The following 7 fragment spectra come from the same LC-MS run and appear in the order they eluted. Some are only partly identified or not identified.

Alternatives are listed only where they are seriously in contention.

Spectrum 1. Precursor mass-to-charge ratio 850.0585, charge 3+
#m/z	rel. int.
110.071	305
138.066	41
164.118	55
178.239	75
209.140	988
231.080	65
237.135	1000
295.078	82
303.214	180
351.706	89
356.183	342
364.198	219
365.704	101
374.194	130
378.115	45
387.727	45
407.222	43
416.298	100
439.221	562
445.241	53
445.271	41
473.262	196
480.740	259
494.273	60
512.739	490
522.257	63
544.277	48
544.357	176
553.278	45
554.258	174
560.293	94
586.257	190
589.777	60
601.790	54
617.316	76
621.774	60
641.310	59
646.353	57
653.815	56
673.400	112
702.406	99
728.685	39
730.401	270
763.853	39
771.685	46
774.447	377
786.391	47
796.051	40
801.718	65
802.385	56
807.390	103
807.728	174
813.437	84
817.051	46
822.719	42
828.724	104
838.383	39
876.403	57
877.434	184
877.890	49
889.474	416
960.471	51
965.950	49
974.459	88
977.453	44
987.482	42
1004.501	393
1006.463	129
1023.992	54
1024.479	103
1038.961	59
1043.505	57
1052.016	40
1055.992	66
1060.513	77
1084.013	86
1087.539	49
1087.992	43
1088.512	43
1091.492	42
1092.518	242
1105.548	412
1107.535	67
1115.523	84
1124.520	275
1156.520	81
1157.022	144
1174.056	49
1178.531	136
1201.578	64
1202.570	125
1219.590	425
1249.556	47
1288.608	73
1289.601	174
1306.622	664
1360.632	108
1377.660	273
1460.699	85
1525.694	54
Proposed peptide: HVHVSGLM[Oxidation]M[Dioxidation]MASNTDDTEQIRK 50%; else HVHVSGLM[Oxidation]MM[Dioxidation]ASNTDDTEQIRK 35%; else HVHVSGLMM[Dioxidation]M[Oxidation]ASNTDDTEQIRK 5%
Positional isomers that this scan does not fully resolve.
Neutral mass: 2547.154 Da
Explained peaks (first sequence): H immonium (110.07) | a2 (209.14) | b2 (237.14) | internal-M[Dioxidation]M (295.08) | y2 (303.21) | b3-H2O (356.18) | b7++ (365.70) | b3 (374.19) | y6++ (387.73) | y3 (416.30) | b8++ (439.22) | y7++ (445.24) | a4 (445.27) | b4 (473.26) | y9-H2O++ (544.28) | y4 (544.36) | y9++ (553.28) | b5 (560.29) | b10++ (586.26) | y10-NH3++ (601.79) | b6 (617.32) | b11++ (621.77) | y11++ (653.82) | y5 (673.40) | a7 (702.41) | b7 (730.40) | y6 (774.45) | b8-CH4SO (813.44) | precursor-CH4SO+++ (828.72) | b8 (877.43) | y7 (889.47) | y8-NH3 (987.48) | y8 (1004.50) | y19-CH4SO++ (1055.99) | y9-H2O (1087.54) | y19++ (1087.99) | y9-NH3 (1088.51) | y9 (1105.55) | y20-CH4SO++ (1124.52) | y20++ (1156.52) | y20++ iso1 (1157.02) | y10-H2O (1201.58) | y10-NH3 (1202.57) | y10 (1219.59) | y11-H2O (1288.61) | y11-NH3 (1289.60) | y11 (1306.62) | y12-NH3 (1360.63) | y12 (1377.66)

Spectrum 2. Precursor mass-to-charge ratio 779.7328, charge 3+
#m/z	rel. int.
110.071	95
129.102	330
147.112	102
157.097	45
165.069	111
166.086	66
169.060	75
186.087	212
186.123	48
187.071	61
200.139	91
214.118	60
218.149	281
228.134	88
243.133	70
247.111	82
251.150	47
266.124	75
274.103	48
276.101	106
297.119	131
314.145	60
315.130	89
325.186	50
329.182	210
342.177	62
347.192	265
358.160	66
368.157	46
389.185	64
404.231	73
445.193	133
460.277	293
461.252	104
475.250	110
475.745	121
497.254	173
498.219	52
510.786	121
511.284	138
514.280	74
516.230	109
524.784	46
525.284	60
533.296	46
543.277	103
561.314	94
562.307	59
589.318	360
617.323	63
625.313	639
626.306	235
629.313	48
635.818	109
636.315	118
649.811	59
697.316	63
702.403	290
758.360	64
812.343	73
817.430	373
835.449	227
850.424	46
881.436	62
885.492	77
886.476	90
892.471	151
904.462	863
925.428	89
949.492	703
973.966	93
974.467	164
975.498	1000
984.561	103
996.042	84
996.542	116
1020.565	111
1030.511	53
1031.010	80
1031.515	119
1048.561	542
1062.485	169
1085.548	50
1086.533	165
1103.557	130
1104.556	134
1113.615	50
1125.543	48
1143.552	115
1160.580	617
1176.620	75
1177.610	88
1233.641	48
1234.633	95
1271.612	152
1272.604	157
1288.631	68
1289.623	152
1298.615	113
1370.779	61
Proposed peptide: VM[Oxidation]IHQPLGGVQGQASDIEIEAK selected as M+1 90%
Species: Prevotella intermedia | Neutral mass: 2336.177 Da (M+1 peak) | Stretches of unproven order: V1-M2, I3-H4, P6-L7
Explained peaks: H immonium (110.07) | y1-H2O (129.10) | y1 (147.11) | internal-GV (157.10) | internal-QG (186.09) | y2-H2O (200.14) | internal-GGV (214.12) | y2 (218.15) | internal-VQ (228.13) | internal-IE (243.13) | b2 (247.11) | internal-IH (251.15) | internal-HQ (266.12) | internal-ASD (274.10) | internal-QGQ (314.15) | internal-PLGG (325.19) | y3-H2O (329.18) | internal-GGVQ (342.18) | y3 (347.19) | internal-DIE (358.16) | internal-SDIE (445.19) | y4 (460.28) | b9++ (475.25) | b4 (497.25) | b10++ (524.78) | b10++ iso1 (525.28) | y10-H2O++ (543.28) | b5-CH4SO (561.31) | y5 (589.32) | b12++ (617.32) | b5 (625.31) | y12-H2O++ (635.82) | y12-NH3++ (636.32) | y6 (702.40) | y7 (817.43) | b7 (835.45) | b9-CH4SO (885.49) | b8 (892.47) | y8 (904.46) | b9 (949.49) | y9 (975.50) | b10-CH4SO (984.56) | a10 (1020.57) | b10 (1048.56) | y10-H2O (1085.55) | y10-NH3 (1086.53) | y10 (1103.56) | y10 iso1 (1104.56) | y11-NH3 (1143.55) | y11 (1160.58) | b11 (1176.62) | b12 (1233.64) | y12-NH3 (1271.61) | y12-NH3 iso1 (1272.60) | y12 (1288.63)

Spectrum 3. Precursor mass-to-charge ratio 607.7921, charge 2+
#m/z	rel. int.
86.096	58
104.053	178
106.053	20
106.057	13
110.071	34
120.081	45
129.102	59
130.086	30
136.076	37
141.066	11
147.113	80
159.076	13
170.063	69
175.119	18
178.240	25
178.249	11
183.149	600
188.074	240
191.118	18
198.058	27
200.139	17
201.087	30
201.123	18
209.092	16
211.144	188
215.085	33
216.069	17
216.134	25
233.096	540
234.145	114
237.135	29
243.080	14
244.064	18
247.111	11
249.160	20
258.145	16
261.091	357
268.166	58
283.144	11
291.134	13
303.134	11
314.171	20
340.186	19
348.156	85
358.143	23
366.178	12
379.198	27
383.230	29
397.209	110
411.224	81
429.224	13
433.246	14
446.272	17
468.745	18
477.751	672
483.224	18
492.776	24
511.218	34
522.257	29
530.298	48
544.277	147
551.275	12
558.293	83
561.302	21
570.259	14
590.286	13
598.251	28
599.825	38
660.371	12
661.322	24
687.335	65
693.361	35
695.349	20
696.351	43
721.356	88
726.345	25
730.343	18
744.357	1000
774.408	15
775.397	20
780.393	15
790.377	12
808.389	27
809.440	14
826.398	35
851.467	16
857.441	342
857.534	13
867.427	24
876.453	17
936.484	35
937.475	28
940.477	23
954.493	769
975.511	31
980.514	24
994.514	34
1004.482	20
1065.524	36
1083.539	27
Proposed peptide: MEPIGE[Methyl]FYSK 90%
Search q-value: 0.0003 | Species: Prevotella intermedia | Neutral mass: 1213.570 Da | Stretches of unproven order: none
Explained peaks: L/I immonium (86.10) | M immonium (104.05) | F immonium (120.08) | y1-H2O (129.10) | y1-NH3 (130.09) | Y immonium (136.08) | y1 (147.11) | internal-PI-CO (183.15) | internal-GE[Methyl] (201.09) | internal-PI (211.14) | y2-H2O (216.13) | a2 (233.10) | y2 (234.15) | b2-H2O (243.08) | b2 (261.09) | internal-PIG (268.17) | internal-E[Methyl]F (291.13) | internal-IGE[Methyl] (314.17) | internal-EPI (340.19) | internal-GE[Methyl]F (348.16) | b3 (358.14) | y3-H2O (379.20) | y3 (397.21) | internal-PIGE[Methyl] (411.22) | y7++ (429.22) | y8-H2O++ (468.75) | y8++ (477.75) | internal-GE[Methyl]FY (511.22) | y4 (544.28) | internal-PIGE[Methyl]F (558.29) | y5 (687.34) | internal-PIGE[Methyl]FY (721.36) | y6-H2O (726.35) | y6 (744.36) | y7 (857.44) | y8-H2O (936.48) | y8-NH3 (937.48) | y8 (954.49) | y9-H2O (1065.52) | y9 (1083.54)

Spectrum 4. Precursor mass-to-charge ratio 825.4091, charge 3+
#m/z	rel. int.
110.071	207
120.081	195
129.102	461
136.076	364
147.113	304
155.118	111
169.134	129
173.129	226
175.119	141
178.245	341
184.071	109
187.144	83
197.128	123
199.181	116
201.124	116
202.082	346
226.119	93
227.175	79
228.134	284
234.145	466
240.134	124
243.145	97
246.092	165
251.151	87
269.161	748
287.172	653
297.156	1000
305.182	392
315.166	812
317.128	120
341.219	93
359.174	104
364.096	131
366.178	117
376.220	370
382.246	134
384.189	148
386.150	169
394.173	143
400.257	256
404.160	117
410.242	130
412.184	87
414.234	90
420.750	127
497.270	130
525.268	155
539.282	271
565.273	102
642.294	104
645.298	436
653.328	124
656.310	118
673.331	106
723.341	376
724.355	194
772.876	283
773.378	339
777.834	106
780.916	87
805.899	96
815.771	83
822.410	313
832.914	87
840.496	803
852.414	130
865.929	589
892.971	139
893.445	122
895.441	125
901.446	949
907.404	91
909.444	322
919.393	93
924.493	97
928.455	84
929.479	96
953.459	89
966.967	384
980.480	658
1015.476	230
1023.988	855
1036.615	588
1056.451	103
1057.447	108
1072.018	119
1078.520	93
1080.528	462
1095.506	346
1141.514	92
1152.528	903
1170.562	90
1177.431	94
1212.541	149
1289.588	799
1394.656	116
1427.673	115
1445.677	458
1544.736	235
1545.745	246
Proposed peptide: GGSIINMASVVGVHGN[Deamidated]AGQANYAASK 99%
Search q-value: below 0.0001 | Species: Prevotella intermedia | Neutral mass: 2473.205 Da | Stretches of unproven order: G1-S3, G12-V13
Explained peaks: H immonium (110.07) | y1-H2O (129.10) | Y immonium (136.08) | y1 (147.11) | internal-SI-CO (173.13) | b3-H2O (184.07) | internal-II-CO (199.18) | internal-SI (201.12) | b3 (202.08) | internal-II (227.18) | internal-IN (228.13) | y2 (234.15) | internal-NM (246.09) | y3-H2O (287.17) | b4-H2O (297.16) | y3 (305.18) | b4 (315.17) | internal-NMA (317.13) | internal-IIN (341.22) | internal-INM (359.17) | y4 (376.22) | internal-NMAS (404.16) | b5-H2O (410.24) | b6-NH3 (525.27) | y5 (539.28) | y13++ (645.30) | y6 (653.33) | b7-NH3 (656.31) | b7 (673.33) | y15++ (723.34) | y7 (724.36) | y16++ (772.88) | y16++ iso1 (773.38) | y17++ (822.41) | y8 (852.41) | y18++ (865.93) | y19++ (901.45) | y9 (909.44) | y20++ (966.97) | y10 (980.48) | y21-NH3++ (1015.48) | y21++ (1023.99) | y22-NH3++ (1072.02) | y22++ (1080.53) | y11 (1095.51) | y12 (1152.53) | y13 (1289.59) | y15-H2O (1427.67) | y15 (1445.68) | y16 (1544.74) | y16 iso1 (1545.75)

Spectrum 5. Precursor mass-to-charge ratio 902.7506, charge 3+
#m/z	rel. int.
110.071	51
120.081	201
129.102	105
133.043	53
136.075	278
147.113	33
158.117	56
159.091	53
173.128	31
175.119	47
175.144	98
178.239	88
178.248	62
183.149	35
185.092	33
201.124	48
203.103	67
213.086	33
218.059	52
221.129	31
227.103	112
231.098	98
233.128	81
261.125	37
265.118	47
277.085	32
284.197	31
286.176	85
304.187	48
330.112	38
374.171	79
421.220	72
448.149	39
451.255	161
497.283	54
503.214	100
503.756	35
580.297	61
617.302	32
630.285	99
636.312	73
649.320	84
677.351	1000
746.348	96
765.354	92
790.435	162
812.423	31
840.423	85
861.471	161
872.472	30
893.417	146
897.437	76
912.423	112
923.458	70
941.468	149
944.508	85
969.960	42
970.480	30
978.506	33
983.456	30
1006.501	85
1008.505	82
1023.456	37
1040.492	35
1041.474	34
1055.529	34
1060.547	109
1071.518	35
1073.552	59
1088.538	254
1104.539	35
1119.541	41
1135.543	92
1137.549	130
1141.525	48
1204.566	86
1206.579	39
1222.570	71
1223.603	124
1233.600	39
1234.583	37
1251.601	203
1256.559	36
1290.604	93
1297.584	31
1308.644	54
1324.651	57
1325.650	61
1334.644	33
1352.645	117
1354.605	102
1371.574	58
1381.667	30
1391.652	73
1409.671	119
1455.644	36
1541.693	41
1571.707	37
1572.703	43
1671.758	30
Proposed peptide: TEENRPLTFYTGC[Carbamidomethyl]EM[Oxidation]ALPE[Methyl]FE[Methyl]K 30%; else TEENRPLTFYTGC[Carbamidomethyl]EM[Oxidation]ALPEFE[Methyl]K[Methyl] 25%
Positional isomers that this scan does not fully resolve.
Neutral mass: 2705.230 Da
Explained peaks (first sequence): F immonium (120.08) | y1-H2O (129.10) | C(cam) immonium (133.04) | Y immonium (136.08) | y1 (147.11) | a2 (203.10) | b2-H2O (213.09) | internal-GC[Carbamidomethyl] (218.06) | b2 (231.10) | internal-YT (265.12) | internal-EM[Oxidation] (277.09) | internal-TGC[Carbamidomethyl]E (448.15) | y4 (580.30) | b10-H2O++ (617.30) | b5 (630.29) | y5 (677.35) | y6 (790.44) | a7 (812.42) | b7 (840.42) | y7 (861.47) | b8-H2O (923.46) | b8 (941.47) | y8-CH4SO (944.51) | y8 (1008.51) | a9 (1060.55) | b9-NH3 (1071.52) | y9-CH4SO (1073.55) | b9 (1088.54) | y9-H2O (1119.54) | y9 (1137.55) | a10 (1223.60) | b10-H2O (1233.60) | b10-NH3 (1234.58) | b10 (1251.60) | y11-CH4SO (1290.60) | y10 (1297.58) | a11 (1324.65) | a11 iso1 (1325.65) | b11-H2O (1334.64) | b11 (1352.65) | y11 (1354.61) | a12 (1381.67) | b12-H2O (1391.65) | b12 (1409.67) | y12 (1455.64)

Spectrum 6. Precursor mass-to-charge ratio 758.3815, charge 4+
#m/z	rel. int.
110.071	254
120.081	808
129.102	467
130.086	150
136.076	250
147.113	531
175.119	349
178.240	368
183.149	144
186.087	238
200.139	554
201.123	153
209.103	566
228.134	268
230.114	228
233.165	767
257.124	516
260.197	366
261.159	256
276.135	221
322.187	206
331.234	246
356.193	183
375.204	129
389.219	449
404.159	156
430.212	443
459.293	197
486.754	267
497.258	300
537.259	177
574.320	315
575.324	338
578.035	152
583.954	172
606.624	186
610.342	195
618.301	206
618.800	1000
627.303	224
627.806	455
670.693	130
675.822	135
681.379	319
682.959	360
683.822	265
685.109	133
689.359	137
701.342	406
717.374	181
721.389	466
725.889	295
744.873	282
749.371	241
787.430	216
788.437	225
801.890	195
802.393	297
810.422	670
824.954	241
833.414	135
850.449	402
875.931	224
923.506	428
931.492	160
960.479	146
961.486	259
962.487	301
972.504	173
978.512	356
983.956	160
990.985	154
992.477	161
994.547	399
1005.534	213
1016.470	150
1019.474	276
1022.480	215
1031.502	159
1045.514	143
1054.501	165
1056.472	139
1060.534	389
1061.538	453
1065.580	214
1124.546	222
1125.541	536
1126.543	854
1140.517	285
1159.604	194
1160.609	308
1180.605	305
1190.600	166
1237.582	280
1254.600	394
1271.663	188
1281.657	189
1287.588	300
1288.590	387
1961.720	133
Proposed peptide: AHIANSHQILGW[Dioxidation]QNFTDAAIEALNAHR 85%
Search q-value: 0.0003 | Species: Prevotella intermedia | Neutral mass: 3029.497 Da | Stretches of unproven order: A1-H2, A4-Q8, L10-Q13, N24-H26
Explained peaks: H immonium (110.07) | F immonium (120.08) | y1 (175.12) | b2 (209.10) | b3 (322.19) | internal-GW[Dioxidation]Q (404.16) | b8++ (430.21) | b9++ (486.75) | y4 (497.26) | b15+++ (583.95) | y5 (610.34) | y6 (681.38) | b13++ (744.87) | b14++ (801.89) | b14++ iso1 (802.39) | y7 (810.42) | y8 (923.51) | b9 (972.50) | y9 (994.55) | b19++ (1054.50) | y10 (1065.58) | y11 (1180.61) | y12 (1281.66)

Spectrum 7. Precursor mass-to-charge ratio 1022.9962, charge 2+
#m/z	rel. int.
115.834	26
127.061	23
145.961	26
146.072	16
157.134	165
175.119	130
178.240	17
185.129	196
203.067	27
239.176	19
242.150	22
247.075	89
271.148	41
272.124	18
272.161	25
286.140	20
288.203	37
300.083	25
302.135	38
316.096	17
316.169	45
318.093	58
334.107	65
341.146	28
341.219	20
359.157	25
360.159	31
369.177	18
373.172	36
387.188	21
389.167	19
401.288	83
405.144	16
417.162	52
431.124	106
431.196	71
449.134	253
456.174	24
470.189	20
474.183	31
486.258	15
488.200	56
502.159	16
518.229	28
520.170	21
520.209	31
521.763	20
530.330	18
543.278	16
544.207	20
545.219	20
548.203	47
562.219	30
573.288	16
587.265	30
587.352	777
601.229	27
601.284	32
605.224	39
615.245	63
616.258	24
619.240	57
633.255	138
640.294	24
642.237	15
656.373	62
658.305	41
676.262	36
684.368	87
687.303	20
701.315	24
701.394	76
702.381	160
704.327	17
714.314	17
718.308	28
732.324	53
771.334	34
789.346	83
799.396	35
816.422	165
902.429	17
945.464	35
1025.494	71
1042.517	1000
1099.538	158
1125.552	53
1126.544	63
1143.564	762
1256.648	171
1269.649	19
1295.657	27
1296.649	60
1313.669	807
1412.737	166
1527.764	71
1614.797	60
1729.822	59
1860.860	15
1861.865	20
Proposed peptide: AIMDSDVGITPENN[Deamidated]GELIR 90%; else AIMDSDVGITPEN[Deamidated]NGELIR 10%
Positional isomers that this scan does not fully resolve.
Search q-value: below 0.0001 | Species: Prevotella intermedia | Neutral mass: 2043.978 Da | Stretches of unproven order: A1-I2
Explained peaks (first sequence): a2 (157.13) | y1 (175.12) | b2 (185.13) | internal-DS (203.07) | internal-MD (247.08) | internal-DVG (272.12) | internal-GIT (272.16) | y2 (288.20) | internal-DSD-H2O (300.08) | internal-SDV (302.14) | internal-MDS-H2O (316.10) | b3 (316.17) | internal-DSD (318.09) | internal-MDS (334.11) | internal-PEN (341.15) | internal-SDVG (359.16) | internal-IMD (360.16) | y3 (401.29) | internal-DSDV (417.16) | b4 (431.20) | internal-MDSD (449.13) | internal-PENN[Deamidated] (456.17) | b5 (518.23) | y9++ (521.76) | y4 (530.33) | y5 (587.35) | b6-H2O (615.25) | b6 (633.26) | internal-PENN[Deamidated]GE (642.24) | y6-H2O (684.37) | y6 (702.38) | a7 (704.33) | b7-H2O (714.31) | b7 (732.32) | b8-H2O (771.33) | b8 (789.35) | y7-NH3 (799.40) | y7 (816.42) | b9 (902.43) | y8 (945.46) | y9-NH3 (1025.49) | y9 (1042.52) | y10-H2O (1125.55) | y10-NH3 (1126.54) | y10 (1143.56) | y11 (1256.65) | y12-H2O (1295.66) | y12-NH3 (1296.65) | y12 (1313.67) | y13 (1412.74) | y14 (1527.76) | y15 (1614.80) | y16 (1729.82) | y17 (1860.86) | y17 iso1 (1861.87)

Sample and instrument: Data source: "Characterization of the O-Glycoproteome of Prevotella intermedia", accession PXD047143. Taxon: Prevotella intermedia ATCC 25611 = DSM 20706. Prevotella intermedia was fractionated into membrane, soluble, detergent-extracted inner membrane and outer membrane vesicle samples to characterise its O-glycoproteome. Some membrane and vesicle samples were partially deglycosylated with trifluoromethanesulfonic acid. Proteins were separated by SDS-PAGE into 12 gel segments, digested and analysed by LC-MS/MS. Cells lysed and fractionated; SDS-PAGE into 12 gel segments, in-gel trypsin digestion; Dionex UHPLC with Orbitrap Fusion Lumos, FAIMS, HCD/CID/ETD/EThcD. Sample conditions: strain: ATCC 25611. Proteins were cut into peptides with trypsin. Fragmentation: HCD; instrument: Orbitrap Fusion Lumos.